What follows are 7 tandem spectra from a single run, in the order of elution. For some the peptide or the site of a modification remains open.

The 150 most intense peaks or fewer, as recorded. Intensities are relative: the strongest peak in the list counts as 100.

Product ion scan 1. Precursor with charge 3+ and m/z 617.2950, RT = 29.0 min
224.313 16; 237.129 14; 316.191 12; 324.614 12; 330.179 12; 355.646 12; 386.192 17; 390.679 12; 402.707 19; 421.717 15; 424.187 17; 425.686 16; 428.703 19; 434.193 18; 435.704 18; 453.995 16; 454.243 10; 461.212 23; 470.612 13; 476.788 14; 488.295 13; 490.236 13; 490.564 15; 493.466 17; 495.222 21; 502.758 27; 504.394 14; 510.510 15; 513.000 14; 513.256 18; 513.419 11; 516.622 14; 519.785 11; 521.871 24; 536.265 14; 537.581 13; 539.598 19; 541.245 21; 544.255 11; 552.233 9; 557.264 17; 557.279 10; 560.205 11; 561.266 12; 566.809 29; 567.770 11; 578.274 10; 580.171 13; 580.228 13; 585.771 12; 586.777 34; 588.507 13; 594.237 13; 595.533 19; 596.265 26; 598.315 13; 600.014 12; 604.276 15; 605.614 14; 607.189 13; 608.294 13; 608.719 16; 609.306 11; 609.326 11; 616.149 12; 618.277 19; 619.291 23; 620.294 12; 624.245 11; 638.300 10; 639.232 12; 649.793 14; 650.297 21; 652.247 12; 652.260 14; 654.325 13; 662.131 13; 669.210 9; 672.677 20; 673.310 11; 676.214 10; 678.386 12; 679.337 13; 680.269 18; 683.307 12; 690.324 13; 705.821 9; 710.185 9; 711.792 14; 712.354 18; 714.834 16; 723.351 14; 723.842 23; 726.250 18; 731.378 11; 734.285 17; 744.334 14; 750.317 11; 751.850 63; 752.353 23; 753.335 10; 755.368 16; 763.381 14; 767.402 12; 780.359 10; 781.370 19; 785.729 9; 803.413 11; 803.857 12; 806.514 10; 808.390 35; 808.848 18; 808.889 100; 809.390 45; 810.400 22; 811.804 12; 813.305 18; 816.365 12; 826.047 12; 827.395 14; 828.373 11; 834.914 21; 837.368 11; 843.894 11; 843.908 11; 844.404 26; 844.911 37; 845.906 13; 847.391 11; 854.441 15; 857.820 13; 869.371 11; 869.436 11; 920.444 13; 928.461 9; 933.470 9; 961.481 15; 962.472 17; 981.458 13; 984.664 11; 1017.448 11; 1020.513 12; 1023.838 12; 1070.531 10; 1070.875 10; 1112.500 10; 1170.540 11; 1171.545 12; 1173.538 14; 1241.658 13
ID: YALGFQHALS[Dehydrated]PSTSTC[Carbamidomethyl]K
P(correct): 25%
Close rivals: YALGFQHALSPS[Dehydrated]TSTC[Carbamidomethyl]K (10%)
The site of the modification is ambiguous.
Fragment annotation, taking the likeliest candidate:
* 751.850 = y14++
* 808.390 = y15++
* 596.265 = y5
* 619.291 = b12-NH3++
* 752.353 = y14++ isotope
* 495.222 = y4
* 834.914 = y16-H2O++
* 962.472 = y9
* 714.834 = y13-NH3++
* 723.351 = y13++
* 763.381 = b15-H2O++
* 330.179 = b3-H2O
* 585.771 = y11++
* 683.307 = y6
* 390.679 = y7++
* 1171.545 = y11 isotope
* 843.894 = b16-NH3++
* 1170.540 = y11
* 843.908 = y16++
* 780.359 = y7
* 1070.531 = b10

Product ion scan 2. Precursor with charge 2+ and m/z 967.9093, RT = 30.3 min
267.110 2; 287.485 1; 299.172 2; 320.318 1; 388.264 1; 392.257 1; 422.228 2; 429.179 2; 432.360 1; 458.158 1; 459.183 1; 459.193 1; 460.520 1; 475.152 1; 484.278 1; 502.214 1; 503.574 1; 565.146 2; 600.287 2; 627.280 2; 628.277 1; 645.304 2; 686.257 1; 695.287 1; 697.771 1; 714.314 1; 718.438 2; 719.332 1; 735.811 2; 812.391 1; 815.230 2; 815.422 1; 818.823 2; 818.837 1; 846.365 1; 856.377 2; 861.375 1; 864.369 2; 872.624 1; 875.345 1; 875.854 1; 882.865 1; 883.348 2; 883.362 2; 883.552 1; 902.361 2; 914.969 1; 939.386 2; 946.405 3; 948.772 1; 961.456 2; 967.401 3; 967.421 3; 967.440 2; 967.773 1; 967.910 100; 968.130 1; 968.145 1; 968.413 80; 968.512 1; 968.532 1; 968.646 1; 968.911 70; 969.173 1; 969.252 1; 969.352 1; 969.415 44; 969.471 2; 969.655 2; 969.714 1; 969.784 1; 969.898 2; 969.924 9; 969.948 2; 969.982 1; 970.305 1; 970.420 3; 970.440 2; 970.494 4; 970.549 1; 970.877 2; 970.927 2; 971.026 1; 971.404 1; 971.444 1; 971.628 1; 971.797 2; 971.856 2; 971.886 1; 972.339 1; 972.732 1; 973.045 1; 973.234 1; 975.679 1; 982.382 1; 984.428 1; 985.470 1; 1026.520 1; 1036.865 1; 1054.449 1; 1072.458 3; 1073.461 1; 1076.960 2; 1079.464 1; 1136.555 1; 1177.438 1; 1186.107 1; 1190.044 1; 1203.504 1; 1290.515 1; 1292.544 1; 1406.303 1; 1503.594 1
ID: GIQC[Carbamidomethyl]SVSMSEHEANTER
P(correct): 99%
Modifications: carbamidomethylation on C4
Intensity explained: 5%
Cleavages seen: 8 of 16
Order not fixed by the main ion series: G1-I2, S5-V6, S9-E10, E12-R17
Fragment annotation:
* 1072.458 = y9
* 627.280 = b6-H2O
* 883.362 = y15++ isotope
* 645.304 = b6
* 299.172 = b3
* 856.377 = y7
* 1073.461 = y9 isotope
* 719.332 = y6
* 818.837 = y14++
* 1054.449 = y9-H2O
* 714.314 = b7-H2O
* 882.865 = y15++
* 1203.504 = y10
* 459.193 = b4
* 1290.515 = y11
* 1079.464 = b10

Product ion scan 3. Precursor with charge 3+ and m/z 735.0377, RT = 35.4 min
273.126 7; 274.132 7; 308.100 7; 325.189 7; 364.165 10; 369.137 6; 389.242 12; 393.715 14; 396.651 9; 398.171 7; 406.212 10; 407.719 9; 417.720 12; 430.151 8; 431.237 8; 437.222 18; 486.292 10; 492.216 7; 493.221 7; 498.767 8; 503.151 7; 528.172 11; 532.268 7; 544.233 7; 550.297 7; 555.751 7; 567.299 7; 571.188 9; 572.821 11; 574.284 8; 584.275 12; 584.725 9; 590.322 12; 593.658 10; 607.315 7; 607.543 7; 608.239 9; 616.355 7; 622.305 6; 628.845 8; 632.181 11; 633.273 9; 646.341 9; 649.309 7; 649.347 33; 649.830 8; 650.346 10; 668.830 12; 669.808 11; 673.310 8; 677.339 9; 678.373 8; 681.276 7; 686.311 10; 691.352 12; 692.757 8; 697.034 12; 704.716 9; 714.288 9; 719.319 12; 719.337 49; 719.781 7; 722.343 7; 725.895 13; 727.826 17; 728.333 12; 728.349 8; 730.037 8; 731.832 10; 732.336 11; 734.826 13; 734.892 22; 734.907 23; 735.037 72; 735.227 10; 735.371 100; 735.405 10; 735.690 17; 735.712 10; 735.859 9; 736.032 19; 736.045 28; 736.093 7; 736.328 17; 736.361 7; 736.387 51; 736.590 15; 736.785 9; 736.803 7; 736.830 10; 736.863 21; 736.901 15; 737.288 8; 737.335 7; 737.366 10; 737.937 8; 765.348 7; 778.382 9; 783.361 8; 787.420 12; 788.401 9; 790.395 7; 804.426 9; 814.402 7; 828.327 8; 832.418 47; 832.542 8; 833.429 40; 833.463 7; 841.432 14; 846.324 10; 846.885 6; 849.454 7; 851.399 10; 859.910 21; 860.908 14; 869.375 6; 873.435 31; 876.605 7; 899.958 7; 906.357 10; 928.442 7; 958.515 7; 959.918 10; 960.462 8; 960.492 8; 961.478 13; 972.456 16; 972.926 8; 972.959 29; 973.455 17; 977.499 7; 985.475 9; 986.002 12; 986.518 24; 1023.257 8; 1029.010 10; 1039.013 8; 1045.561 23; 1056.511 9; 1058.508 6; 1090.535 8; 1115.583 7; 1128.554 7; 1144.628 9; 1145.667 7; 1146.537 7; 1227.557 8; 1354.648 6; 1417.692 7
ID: HPST[Dehydrated]SNLLQEQISHYPEIK
P(correct): 35%
Close rivals: HPS[Dehydrated]TSNLLQEQISHYPEIK (25%); HPSTS[Dehydrated]NLLQEQISHYPEIK (25%)
The site of the modification is ambiguous.
Fragment annotation, taking the likeliest candidate:
* 735.371 = prec+++ isotope
* 735.037 = prec+++
* 719.337 = b7
* 832.418 = b8
* 649.347 = y5
* 873.435 = y7
* 972.959 = b17++ isotope
* 986.518 = y8
* 437.222 = y7++
* 973.455 = b17++ 2nd isotope
* 972.456 = b17++
* 393.715 = y6++
* 389.242 = y3
* 486.292 = y4
* 735.712 = prec+++ 2nd isotope
* 1029.010 = b18++
* 650.346 = y5 isotope
* 407.719 = b8-H2O++
* 677.339 = y11-H2O++
* 804.426 = a8
* 960.492 = b9
* 492.216 = b5
* 814.402 = b8-H2O
* 1417.692 = b13
* 899.958 = y15++
* 1354.648 = y11-NH3
* 622.305 = y10++

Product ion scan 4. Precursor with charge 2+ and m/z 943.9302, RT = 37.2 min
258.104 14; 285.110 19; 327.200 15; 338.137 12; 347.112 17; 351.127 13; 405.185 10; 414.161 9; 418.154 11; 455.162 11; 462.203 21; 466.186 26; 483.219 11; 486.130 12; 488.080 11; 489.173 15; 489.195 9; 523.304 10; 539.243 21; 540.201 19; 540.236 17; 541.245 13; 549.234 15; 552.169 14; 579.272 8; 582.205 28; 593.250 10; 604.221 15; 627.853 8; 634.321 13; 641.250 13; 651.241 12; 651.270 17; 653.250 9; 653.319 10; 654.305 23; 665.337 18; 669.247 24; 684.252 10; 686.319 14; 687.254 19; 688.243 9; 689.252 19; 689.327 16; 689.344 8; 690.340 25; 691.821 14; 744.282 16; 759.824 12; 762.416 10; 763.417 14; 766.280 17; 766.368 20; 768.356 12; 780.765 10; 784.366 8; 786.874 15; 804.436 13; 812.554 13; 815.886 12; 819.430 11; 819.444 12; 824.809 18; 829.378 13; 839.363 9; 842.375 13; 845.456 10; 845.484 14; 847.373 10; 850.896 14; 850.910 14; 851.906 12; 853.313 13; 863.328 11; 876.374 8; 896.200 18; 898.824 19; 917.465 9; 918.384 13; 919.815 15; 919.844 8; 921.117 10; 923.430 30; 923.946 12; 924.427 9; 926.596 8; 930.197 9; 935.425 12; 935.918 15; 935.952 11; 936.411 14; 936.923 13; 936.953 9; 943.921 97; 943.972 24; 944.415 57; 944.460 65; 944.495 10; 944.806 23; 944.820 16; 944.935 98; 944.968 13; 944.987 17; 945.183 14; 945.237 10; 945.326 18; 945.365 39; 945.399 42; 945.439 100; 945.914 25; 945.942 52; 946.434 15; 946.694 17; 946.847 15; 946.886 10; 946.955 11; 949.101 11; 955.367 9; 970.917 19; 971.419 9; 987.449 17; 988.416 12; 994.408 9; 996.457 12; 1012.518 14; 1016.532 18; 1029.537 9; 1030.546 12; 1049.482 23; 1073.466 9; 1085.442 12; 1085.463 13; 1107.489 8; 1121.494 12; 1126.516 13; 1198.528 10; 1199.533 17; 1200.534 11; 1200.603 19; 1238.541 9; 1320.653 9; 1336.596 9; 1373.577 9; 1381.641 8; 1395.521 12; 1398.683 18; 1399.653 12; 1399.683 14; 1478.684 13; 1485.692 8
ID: DAAGSSS[Dehydrated]EGNLNLGNLEEK
P(correct): 60%
Close rivals: DAAGSSSE[Dehydrated]GNLNLGNLEEK (15%)
The site of the modification is ambiguous.
Fragment annotation, taking the likeliest candidate:
* 669.247 = b8-H2O
* 1200.603 = y11
* 540.201 = b7-H2O
* 687.254 = b8
* 665.337 = y12++
* 1398.683 = y13
* 744.282 = b9
* 786.874 = y15++
* 1012.518 = y9-NH3
* 258.104 = b3
* 850.910 = y17++
* 1399.683 = y13 isotope
* 842.375 = y17-NH3++
* 935.425 = prec-NH3++
* 1085.442 = b12
* 1198.528 = b13
* 489.195 = b6
* 1238.541 = b14-NH3
* 1029.537 = y9
* 689.344 = y6
* 1381.641 = y13-NH3
* 1485.692 = y14

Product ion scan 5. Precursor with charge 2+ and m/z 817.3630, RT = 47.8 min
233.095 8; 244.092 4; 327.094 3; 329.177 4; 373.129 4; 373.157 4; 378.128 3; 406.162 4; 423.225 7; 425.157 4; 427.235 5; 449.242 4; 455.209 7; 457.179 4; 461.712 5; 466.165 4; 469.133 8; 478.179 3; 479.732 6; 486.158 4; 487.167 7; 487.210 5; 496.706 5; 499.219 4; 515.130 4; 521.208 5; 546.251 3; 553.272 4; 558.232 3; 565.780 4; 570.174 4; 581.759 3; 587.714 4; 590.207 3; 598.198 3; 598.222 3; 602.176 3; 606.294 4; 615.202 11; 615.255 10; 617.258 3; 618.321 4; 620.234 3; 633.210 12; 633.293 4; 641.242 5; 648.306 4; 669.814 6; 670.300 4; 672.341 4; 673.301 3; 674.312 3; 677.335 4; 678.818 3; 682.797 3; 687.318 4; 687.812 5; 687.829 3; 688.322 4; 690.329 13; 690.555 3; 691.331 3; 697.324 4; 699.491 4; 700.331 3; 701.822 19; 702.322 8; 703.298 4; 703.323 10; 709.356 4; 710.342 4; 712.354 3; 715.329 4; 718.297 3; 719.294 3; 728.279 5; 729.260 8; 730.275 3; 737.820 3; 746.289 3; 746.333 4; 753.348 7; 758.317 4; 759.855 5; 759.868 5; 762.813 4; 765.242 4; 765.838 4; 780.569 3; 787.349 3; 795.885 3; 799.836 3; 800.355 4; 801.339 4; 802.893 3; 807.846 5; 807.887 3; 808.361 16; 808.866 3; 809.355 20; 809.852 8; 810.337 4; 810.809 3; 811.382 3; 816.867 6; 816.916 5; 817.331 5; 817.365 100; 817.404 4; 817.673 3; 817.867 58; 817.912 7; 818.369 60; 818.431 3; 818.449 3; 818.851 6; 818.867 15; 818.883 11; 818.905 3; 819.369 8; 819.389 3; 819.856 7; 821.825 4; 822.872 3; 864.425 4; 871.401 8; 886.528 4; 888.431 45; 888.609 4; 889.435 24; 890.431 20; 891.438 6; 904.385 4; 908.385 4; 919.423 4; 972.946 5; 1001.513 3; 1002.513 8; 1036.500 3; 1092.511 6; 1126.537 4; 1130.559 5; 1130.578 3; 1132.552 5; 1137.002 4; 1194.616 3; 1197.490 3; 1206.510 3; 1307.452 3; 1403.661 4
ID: EMNEELPTHMQFK
P(correct): 99%
Modifications: none
Intensity explained: 44%
Cleavages seen: 6 of 12
Order not fixed by the main ion series: E1-M2, N3-E4, P7-T8, M10-K13
Fragment annotation:
* 817.365 = prec++
* 818.369 = prec++ 2nd isotope
* 817.867 = prec++ isotope
* 888.431 = y7
* 889.435 = y7 isotope
* 890.431 = y7 2nd isotope
* 808.361 = prec-H2O++
* 690.329 = y5
* 633.210 = b5
* 615.202 = b5-H2O
* 233.095 = a2
* 871.401 = y7-NH3
* 729.260 = b6-NH3
* 891.438 = y7 3rd isotope
* 728.279 = b6-H2O
* 1130.559 = y9
* 687.318 = y11++
* 373.129 = NEE internal
* 565.780 = y9++
* 486.158 = b4-H2O
* 449.242 = LPTH internal
* 553.272 = y4
* 673.301 = y5-NH3
* 746.289 = b6
* 691.331 = y5 isotope
* 808.866 = prec-H2O++ isotope
* 1001.513 = y8
* 718.297 = a6

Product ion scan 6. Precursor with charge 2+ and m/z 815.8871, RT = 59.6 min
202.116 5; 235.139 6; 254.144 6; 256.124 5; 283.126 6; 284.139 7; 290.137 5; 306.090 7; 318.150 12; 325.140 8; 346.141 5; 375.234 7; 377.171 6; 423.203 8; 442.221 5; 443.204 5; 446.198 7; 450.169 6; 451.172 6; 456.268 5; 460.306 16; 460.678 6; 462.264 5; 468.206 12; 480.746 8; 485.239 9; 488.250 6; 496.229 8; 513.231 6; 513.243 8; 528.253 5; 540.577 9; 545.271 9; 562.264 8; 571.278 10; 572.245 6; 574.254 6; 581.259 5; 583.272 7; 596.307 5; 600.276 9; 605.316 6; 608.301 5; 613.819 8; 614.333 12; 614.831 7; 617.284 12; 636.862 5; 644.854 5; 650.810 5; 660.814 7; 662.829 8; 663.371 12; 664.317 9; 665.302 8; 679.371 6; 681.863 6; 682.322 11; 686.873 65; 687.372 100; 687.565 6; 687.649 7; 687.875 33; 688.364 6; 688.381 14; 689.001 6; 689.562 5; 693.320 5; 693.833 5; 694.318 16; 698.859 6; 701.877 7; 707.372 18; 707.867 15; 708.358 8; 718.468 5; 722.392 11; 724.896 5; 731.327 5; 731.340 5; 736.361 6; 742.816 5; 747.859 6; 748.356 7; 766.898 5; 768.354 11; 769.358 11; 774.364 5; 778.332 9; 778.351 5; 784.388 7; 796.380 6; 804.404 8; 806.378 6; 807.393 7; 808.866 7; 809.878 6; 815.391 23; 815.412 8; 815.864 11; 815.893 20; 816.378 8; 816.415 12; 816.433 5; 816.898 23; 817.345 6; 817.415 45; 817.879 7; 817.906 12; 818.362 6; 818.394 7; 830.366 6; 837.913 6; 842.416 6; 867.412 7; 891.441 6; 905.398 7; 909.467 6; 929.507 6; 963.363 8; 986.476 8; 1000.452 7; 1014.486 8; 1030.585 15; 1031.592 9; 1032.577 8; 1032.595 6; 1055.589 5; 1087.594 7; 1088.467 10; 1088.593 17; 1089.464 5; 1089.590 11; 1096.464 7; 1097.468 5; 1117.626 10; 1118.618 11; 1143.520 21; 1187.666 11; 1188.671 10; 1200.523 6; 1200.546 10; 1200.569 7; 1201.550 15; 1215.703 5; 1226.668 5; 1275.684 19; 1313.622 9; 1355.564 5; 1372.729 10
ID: GLM[Oxidation]LGEFVDDYTVR
P(correct): 80%
Fragment annotation:
* 1143.520 = y9
* 617.284 = b6
* 318.150 = b3
* 768.354 = y6
* 769.358 = y6 isotope
* 1200.546 = y10
* 1313.622 = y11
* 1014.486 = y8
* 807.393 = prec-NH3++
* 375.234 = y3
* 867.412 = y7
* 488.250 = b5

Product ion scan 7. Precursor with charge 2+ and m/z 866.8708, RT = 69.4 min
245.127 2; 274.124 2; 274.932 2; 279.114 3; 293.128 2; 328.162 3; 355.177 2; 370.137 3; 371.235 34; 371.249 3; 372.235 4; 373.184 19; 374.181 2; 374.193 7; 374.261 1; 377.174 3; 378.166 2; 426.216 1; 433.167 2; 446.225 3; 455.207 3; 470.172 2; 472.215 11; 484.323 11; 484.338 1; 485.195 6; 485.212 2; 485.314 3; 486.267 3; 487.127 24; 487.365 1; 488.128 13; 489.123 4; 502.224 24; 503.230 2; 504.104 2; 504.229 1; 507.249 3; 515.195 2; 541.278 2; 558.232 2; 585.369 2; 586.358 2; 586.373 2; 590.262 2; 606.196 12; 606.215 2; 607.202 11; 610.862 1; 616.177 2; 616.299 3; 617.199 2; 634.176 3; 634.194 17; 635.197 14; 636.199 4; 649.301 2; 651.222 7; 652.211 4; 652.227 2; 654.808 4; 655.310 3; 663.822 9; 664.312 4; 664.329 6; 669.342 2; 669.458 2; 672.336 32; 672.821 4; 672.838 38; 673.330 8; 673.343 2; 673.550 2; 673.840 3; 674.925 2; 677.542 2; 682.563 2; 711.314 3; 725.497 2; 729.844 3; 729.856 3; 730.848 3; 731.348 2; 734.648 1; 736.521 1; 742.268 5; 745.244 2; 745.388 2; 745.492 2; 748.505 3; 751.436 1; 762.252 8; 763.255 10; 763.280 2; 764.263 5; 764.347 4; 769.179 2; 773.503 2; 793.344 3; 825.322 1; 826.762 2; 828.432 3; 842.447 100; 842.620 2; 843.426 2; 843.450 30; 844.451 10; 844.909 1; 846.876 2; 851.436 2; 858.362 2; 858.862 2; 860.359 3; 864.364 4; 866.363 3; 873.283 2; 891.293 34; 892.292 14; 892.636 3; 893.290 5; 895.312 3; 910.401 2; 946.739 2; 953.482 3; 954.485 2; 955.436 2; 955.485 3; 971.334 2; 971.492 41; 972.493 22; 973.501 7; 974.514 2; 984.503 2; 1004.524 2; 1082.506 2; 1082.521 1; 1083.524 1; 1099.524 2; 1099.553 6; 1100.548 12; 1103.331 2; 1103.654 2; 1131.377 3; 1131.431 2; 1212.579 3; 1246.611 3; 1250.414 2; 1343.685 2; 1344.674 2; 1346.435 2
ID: C[Pyro-carbamidomethyl]MDPFQEPC[Carbamidomethyl]TLPVR
P(correct): 75%
Fragment annotation:
* 842.447 = y7
* 971.492 = y8
* 672.838 = y11++ isotope
* 371.235 = y3
* 891.293 = b7
* 672.336 = y11++
* 843.450 = y7 isotope
* 502.224 = PFQE internal
* 487.127 = b4
* 972.493 = y8 isotope
* 373.184 = PFQ internal
* 634.194 = b5
* 635.197 = b5 isotope
* 892.292 = b7 isotope
* 488.128 = b4 isotope
* 606.196 = a5
* 484.323 = y4
* 472.215 = PC[Carbamidomethyl]TL internal
* 844.451 = y7 2nd isotope
* 663.822 = y11-NH3++
* 762.252 = b6
* 973.501 = y8 2nd isotope
* 664.329 = y11-NH3++ isotope
* 1099.553 = y9
* 893.290 = b7 2nd isotope
* 372.235 = y3 isotope
* 636.199 = b5 2nd isotope
* 1246.611 = y10
* 729.856 = y12++
* 953.482 = y8-H2O
* 541.278 = y9-H2O++
* 858.362 = prec-NH3++
* 585.369 = y5
* 745.388 = y6
* 245.127 = PF internal
* 616.177 = b5-H2O
* 858.862 = prec-NH3++ isotope
* 503.230 = PFQE internal isotope
* 954.485 = y8-H2O isotope
* 1343.685 = y11
* 873.283 = b7-H2O
* 971.334 = b8-NH3
* 673.343 = y11++ 2nd isotope
* 1083.524 = y9-NH3 isotope
* 504.229 = PFQE internal 2nd isotope
* 1082.521 = y9-NH3

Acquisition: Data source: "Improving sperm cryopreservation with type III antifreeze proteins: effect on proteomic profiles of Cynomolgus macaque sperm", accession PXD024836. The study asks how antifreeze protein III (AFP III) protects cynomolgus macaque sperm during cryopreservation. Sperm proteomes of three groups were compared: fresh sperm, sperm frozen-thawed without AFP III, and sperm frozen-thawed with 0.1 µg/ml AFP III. Sample details: organism: Macaca fascicularis; material: sperm. Proteolysis: trypsin. Acquired on timsTOF Pro.